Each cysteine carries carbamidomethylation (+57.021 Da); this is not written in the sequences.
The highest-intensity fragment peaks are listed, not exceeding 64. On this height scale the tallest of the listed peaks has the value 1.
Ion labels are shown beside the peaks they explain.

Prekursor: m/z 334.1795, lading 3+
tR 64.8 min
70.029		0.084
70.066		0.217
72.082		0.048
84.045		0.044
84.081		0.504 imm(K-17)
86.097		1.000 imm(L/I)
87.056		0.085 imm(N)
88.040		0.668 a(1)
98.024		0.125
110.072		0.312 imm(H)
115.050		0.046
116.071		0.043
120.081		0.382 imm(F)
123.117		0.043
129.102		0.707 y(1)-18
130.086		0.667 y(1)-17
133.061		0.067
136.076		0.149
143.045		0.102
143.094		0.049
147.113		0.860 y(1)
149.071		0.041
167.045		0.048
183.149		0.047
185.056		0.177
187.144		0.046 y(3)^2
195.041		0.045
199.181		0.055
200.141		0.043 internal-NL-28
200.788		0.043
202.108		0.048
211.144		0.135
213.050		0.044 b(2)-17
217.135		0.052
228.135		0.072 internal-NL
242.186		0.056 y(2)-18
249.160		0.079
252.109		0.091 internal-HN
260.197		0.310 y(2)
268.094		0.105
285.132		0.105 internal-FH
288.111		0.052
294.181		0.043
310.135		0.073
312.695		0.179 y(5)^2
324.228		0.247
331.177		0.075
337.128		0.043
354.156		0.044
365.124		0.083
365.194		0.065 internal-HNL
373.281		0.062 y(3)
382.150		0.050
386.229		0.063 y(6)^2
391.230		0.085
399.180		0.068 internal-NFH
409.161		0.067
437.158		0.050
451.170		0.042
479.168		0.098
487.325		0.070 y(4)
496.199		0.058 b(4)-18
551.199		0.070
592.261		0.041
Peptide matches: {"DNFHNLLK": "99%"}
Formula: C45H69N13O13 | Theoretical neutral mass: 999.5138 Da | Precursor error: +2.9 ppm | Explained intensity: 68% | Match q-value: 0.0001 | Protein match: Calponin-homology (CH) domain-containing protein (cpn-3, O01542) | Position in protein: 49-56 | Species: Caenorhabditis elegans | Stretches of unproven order: D1-N2

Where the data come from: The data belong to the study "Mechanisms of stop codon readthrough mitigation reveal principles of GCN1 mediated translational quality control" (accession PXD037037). The study covers Caenorhabditis elegans and Homo sapiens. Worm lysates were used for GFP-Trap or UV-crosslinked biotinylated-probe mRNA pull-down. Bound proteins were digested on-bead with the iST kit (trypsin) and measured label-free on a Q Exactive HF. The digest was prepared with trypsin. Acquired on Q Exactive HF with HCD.